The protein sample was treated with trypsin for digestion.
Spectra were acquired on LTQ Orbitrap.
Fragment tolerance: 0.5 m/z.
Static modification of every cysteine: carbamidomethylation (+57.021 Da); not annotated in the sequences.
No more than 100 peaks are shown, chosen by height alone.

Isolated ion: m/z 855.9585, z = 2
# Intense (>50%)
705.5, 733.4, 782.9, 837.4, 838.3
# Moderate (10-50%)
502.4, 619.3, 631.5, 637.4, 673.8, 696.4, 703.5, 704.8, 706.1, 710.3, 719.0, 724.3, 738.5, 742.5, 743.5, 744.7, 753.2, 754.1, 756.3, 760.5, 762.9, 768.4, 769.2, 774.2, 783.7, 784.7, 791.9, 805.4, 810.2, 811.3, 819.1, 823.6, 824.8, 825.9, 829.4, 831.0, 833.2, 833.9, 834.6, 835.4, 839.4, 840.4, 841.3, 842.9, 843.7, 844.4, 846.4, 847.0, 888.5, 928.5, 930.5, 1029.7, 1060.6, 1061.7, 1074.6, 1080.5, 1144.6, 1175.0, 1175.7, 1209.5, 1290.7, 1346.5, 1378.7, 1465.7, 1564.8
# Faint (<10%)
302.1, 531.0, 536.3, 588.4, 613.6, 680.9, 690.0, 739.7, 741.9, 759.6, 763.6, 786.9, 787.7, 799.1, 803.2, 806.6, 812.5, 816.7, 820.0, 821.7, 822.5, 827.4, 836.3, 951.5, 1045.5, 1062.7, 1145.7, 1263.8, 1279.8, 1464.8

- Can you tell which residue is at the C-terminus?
  K, lysine.

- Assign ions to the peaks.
  * 502.4 = y4
* 631.5 = y5
* 760.5 = y6
* 705.5 = y11^2
* 762.9 = y12^2
* 302.1 = b3
* 951.5 = b8
* 1209.5 = b10
* 1346.5 = b11
* 673.8 = b11^2
* 742.5 = y6-18
* 1080.5 = b9 or y8
* 847.0 = precursor-18^2
* 743.5 = y6-18+i

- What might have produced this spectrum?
  SVDLDTWK[Label:13C(6)]EEHLVK[Label:13C(6)] (prob. 99%)